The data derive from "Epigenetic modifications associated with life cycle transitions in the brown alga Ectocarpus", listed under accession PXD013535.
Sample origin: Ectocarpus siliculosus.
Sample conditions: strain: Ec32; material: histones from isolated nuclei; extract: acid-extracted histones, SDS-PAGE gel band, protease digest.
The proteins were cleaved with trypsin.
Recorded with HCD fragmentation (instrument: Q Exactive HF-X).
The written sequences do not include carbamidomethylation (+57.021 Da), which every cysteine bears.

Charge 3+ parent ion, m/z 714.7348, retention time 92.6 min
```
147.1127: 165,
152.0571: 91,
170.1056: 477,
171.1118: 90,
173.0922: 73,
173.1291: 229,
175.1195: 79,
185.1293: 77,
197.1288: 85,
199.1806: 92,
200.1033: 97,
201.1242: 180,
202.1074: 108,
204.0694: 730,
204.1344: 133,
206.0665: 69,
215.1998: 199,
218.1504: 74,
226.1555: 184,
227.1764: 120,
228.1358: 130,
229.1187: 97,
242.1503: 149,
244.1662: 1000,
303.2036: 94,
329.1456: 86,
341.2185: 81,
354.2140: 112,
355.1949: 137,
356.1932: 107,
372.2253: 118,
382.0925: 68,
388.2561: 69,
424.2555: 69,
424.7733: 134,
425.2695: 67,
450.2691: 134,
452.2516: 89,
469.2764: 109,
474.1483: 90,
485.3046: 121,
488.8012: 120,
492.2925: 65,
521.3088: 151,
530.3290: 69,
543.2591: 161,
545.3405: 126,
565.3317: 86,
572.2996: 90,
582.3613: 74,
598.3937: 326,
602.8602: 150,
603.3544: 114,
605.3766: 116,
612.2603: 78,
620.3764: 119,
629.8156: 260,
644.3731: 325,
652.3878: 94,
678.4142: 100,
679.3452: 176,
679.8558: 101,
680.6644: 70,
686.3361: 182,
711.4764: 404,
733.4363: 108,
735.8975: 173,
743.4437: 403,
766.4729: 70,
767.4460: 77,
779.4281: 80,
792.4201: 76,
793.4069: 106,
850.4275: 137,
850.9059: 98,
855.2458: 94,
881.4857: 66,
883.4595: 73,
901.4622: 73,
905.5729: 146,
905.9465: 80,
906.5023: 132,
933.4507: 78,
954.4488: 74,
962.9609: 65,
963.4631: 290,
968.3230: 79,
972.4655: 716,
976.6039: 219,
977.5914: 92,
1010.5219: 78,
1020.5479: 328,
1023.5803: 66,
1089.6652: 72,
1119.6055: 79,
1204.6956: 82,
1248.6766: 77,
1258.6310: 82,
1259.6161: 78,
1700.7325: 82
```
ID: GALNLLLAQEVNYVNAAAVAK
P(correct): 0.99
Next best: none
PTMs: none | Molecular formula: C96H160N26O29 | Theoretical neutral mass: 2141.1845 Da | Precursor mass error: -0.9 ppm | Intensity explained: 20% | Cleavages seen: 13 of 20 | Source protein: D-3-phosphoglycerate dehydrogenase (PDGH, D7FLK7) | Taxon: Ectocarpus siliculosus | Neutral mass: 2141.183 Da | Residues the ladder does not order: G1-L3, L7-E10, A18-V19
Marked peaks:
147.1127 → y1
218.1504 → y2
388.2561 → y4
530.3290 → y6
644.3731 → y7
743.4437 → y8
372.2253 → y8 2+
906.5023 → y9
1020.5479 → y10
1119.6055 → y11
242.1503 → b3
356.1932 → b4
469.2764 → b5
582.3613 → b6
1023.5803 → b10
201.1242 → y2-NH3
679.8558 → y13-H2O 2+
452.2516 → b5-NH3
565.3317 → b6-NH3
678.4142 → b7-NH3
329.1456 → internal-AQE
341.2185 → internal-LNL